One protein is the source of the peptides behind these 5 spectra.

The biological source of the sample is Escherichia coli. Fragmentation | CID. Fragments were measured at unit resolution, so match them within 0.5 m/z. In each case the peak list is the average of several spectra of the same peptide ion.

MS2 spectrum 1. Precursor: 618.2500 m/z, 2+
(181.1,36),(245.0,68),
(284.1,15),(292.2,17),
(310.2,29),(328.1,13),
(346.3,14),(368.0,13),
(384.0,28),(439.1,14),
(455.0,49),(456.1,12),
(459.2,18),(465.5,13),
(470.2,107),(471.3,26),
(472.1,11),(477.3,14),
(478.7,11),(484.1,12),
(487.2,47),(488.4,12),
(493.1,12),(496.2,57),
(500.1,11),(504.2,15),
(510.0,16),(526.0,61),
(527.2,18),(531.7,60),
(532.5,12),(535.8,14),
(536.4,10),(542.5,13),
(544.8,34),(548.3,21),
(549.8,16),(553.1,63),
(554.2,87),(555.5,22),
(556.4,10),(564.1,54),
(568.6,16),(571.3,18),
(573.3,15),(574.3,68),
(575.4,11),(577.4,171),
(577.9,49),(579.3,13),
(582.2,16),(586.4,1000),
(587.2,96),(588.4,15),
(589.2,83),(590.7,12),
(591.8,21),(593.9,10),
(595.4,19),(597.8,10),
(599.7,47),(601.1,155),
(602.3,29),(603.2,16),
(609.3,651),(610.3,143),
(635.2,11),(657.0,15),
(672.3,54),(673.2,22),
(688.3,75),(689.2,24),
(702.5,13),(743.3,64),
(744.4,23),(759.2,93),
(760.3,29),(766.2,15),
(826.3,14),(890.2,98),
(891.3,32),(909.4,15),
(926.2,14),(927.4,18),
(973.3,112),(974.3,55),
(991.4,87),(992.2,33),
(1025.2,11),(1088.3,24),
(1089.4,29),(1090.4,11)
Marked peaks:
| m/z | ion |
|---|---|
| 609.3 | precursor-H2O^2 |
| 601.1 | y4 |
| 973.3 | y8-H2O |
| 470.2 | y3 |
| 890.2 | y7 |
| 991.4 | y8 |
| 245.0 | b2 |
| 743.3 | y6 |
| 496.2 | y8^2 |
| 672.3 | y5 |
| 564.1 | b5 |
| 544.8 | y9^2 |
| 891.3 | y7 iso1 |
| 310.2 | y2 |
| 1089.4 | b9 |
| 471.3 | y3 iso1 |
| 1088.3 | y9 |
| 744.4 | y6 iso1 |
| 673.2 | y5 iso1 |
| 1090.4 | b9 iso1 |
Peptide call: M(+15.99)PTM(+15.99)AAMC(+57.02)YK
ID confidence: fairly high
Could also be: M(+15.99)PTMAAM(+15.99)C(+57.02)YK - very low

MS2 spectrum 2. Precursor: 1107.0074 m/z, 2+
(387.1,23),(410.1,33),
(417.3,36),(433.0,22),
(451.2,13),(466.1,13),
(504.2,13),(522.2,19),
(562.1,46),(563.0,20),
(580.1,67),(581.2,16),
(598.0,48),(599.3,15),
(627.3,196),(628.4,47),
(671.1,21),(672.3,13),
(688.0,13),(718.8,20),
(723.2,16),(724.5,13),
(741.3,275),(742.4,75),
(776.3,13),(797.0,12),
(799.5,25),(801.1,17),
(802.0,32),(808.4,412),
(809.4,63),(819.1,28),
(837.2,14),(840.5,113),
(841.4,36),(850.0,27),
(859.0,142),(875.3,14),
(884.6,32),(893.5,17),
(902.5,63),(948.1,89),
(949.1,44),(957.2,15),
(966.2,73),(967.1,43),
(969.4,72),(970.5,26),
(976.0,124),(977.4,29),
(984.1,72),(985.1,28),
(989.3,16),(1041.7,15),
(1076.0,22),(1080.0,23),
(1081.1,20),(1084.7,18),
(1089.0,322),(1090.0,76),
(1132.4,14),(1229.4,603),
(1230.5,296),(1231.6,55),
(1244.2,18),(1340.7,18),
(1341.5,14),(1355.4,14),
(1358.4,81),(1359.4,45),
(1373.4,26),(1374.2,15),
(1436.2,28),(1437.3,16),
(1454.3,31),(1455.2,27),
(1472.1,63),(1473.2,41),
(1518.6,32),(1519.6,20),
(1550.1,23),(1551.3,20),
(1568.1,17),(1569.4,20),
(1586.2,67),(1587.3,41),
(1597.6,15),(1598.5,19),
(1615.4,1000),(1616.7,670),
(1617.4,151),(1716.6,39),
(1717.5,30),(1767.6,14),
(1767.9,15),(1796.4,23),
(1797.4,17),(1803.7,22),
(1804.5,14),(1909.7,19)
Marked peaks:
| m/z | ion |
|---|---|
| 1615.4 | y13 |
| 1229.4 | y10 |
| 808.4 | y13^2 |
| 1230.5 | y10 iso1 |
| 741.3 | y6 |
| 627.3 | y5 |
| 859.0 | y14^2 |
| 976.0 | y16^2 |
| 840.5 | y7 |
| 1358.4 | y11 |
| 742.4 | y6 iso1 |
| 966.2 | b8-H2O |
| 984.1 | b8 |
| 969.4 | y8 |
| 580.1 | b5-H2O |
| 1586.2 | b13 |
| 598.0 | b5 |
| 628.4 | y5 iso1 |
| 1359.4 | y11 iso1 |
| 967.1 | b8-H2O iso1 |
| 1587.3 | b13 iso1 |
| 1716.6 | y14 |
| 841.4 | y7 iso1 |
| 410.1 | b3 |
| 1518.6 | y12 |
| 1454.3 | b12-H2O |
| 1717.5 | y14 iso1 |
| 985.1 | b8 iso1 |
| 1455.2 | b12-H2O iso1 |
| 970.5 | y8 iso1 |
| 1373.4 | b11 |
| 1796.4 | b15 |
| 1803.7 | y15 |
| 1569.4 | b13-NH3 |
| 1519.6 | y12 iso1 |
| 1797.4 | b15 iso1 |
| 581.2 | b5-H2O iso1 |
| 1804.5 | y15 iso1 |
Peptide call: MMFSTPC(+57.02)EPYEVNPILER
ID confidence: high

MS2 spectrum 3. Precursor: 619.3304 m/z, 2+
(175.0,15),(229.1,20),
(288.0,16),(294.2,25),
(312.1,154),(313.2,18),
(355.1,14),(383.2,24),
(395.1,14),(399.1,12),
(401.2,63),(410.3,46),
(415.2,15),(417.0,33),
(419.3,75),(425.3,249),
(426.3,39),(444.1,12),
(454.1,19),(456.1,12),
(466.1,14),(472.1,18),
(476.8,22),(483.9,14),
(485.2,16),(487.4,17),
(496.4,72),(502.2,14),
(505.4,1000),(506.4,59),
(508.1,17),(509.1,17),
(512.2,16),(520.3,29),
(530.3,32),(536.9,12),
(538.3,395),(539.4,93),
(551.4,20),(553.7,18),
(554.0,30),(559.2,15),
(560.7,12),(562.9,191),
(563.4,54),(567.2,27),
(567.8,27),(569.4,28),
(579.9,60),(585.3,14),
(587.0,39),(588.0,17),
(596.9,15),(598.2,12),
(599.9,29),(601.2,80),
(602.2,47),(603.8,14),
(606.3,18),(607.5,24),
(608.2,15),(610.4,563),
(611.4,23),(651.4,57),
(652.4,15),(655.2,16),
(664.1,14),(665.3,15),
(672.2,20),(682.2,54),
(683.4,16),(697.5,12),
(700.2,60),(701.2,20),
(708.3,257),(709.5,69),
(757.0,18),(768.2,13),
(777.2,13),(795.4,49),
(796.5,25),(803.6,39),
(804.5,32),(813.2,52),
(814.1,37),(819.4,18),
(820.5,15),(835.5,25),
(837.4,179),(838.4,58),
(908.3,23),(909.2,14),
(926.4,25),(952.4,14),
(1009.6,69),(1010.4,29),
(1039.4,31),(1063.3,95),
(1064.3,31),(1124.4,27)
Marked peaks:
| m/z | ion |
|---|---|
| 505.4 | y9^2 |
| 610.4 | precursor-H2O^2 |
| 538.3 | y4 |
| 708.3 | y6 |
| 425.3 | y3 |
| 562.9 | y10^2 |
| 837.4 | y7 |
| 312.1 | y2 |
| 1063.3 | b10 |
| 539.4 | y4 iso1 |
| 419.3 | y7^2 |
| 1009.6 | y9 |
| 401.2 | b4 |
| 700.2 | b7 |
| 838.4 | y7 iso1 |
| 651.4 | y5 |
| 682.2 | b7-H2O |
| 813.2 | b8 |
| 795.4 | b8-H2O |
| 426.3 | y3 iso1 |
| 530.3 | b5 |
| 1064.3 | b10 iso1 |
| 520.3 | y4-H2O |
| 1010.4 | y9 iso1 |
| 1124.4 | y10 |
| 926.4 | b9 |
| 796.5 | b8-H2O iso1 |
| 383.2 | b4-H2O |
| 908.3 | b9-H2O |
| 476.8 | y8^2 |
| 701.2 | b7 iso1 |
| 652.4 | y5 iso1 |
| 909.2 | b9-H2O iso1 |
Peptide call: IDGDEGILLHR
ID confidence: high

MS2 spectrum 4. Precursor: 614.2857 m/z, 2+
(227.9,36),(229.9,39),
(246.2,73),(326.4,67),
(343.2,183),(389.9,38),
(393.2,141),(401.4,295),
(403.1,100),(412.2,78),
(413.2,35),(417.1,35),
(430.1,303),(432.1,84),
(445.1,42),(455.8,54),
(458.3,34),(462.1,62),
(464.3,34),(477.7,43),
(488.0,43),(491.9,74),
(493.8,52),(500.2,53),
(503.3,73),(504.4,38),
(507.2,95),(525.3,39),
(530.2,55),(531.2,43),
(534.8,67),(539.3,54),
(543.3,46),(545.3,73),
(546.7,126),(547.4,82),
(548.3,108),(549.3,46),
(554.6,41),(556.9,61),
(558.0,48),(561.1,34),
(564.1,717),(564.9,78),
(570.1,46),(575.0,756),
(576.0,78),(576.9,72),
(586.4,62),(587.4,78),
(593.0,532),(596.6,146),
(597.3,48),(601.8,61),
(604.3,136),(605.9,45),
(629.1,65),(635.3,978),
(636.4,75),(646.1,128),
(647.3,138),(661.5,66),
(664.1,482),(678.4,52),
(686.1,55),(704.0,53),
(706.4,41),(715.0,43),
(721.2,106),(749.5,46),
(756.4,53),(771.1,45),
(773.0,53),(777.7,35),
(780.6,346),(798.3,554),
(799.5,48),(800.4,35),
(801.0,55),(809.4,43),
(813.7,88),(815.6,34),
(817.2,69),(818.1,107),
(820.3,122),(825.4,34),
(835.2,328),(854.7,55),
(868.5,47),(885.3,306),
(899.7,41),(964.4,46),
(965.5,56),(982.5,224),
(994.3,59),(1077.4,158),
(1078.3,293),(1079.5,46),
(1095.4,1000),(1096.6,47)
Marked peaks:
| m/z | ion |
|---|---|
| 1095.4 | b10 |
| 635.3 | y6 |
| 564.1 | y5 |
| 798.3 | y7 |
| 593.0 | b5 |
| 664.1 | b6 |
| 835.2 | b8 |
| 885.3 | y8 |
| 430.1 | b4 |
| 1078.3 | b10-NH3 |
| 982.5 | b9 |
| 343.2 | b3 |
| 1077.4 | b10-H2O |
| 393.2 | y3 |
| 647.3 | b6-NH3 |
| 646.1 | b6-H2O |
| 818.1 | b8-NH3 |
| 721.2 | b7 |
| 507.2 | y4 |
| 412.2 | b4-H2O |
| 564.9 | y5 iso1 |
| 636.4 | y6 iso1 |
| 246.2 | y2 |
| 817.2 | b8-H2O |
| 1096.6 | b10 iso1 |
| 1079.5 | b10-NH3 iso1 |
| 964.4 | b9-H2O |
| 229.9 | b2 |
Peptide call: NDLSYAGNFLN
ID confidence: high

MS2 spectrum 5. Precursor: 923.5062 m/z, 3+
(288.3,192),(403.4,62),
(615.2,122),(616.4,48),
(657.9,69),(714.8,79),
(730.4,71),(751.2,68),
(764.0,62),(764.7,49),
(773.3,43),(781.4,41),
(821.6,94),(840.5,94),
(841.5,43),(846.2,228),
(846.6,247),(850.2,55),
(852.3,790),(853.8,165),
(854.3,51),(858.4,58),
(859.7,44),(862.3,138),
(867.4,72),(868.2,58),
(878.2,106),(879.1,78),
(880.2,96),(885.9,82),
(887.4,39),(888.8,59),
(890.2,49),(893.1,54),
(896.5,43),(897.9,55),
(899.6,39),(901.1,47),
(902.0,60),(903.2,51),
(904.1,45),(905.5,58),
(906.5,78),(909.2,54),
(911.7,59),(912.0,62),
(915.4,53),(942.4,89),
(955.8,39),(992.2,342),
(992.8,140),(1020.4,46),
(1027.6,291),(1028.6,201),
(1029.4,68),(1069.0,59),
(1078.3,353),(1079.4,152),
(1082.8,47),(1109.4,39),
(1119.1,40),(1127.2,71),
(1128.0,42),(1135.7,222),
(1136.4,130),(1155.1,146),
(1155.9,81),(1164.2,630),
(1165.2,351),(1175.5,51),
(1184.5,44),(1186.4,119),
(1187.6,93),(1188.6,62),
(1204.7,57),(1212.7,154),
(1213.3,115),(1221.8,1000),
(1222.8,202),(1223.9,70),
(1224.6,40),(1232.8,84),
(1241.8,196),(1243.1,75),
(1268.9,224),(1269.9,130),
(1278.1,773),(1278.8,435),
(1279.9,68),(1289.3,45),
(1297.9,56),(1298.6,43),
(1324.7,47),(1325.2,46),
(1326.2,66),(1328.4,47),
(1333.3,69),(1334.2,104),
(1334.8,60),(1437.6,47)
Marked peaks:
| m/z | ion |
|---|---|
| 852.3 | y24^3 |
| 1278.1 | y24^2 |
| 1164.2 | y22^2 |
| 1078.3 | y20^2 |
| 992.2 | y18^2 |
| 1027.6 | y19^2 |
| 1268.9 | y24-H2O^2 |
| 1135.7 | y21^2 |
| 288.3 | y2 |
| 1155.1 | y22-H2O^2 |
| 615.2 | y5 |
| 1186.4 | y11 |
| 878.2 | y16^2 |
| 840.5 | y7-H2O |
| 821.6 | y15^2 |
| 1187.6 | y11 iso1 |
| 942.4 | y17^2 |
| 885.9 | y25^3 |
| 730.4 | y6 |
| 764.0 | y14^2 |
| 858.4 | y7 |
| 915.4 | y8 |
| 1328.4 | y25^2 |
| 1224.6 | b12-H2O |
Peptide call: LTLNGDTAVELDVLKGTLGQDVIDIR
ID confidence: high

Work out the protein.
Citrate synthase (gltA, P0ABH7).

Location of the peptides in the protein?
LTLNGDTAVELDVLKGTLGQDVIDIR (8-33), IDGDEGILLHR (60-70), MPTMAAMCYK (169-178), NDLSYAGNFLN (190-200), MMFSTPCEPYEVNPILER (201-218).

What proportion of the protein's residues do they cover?
Residue count: 76 covered of 427 total (18%).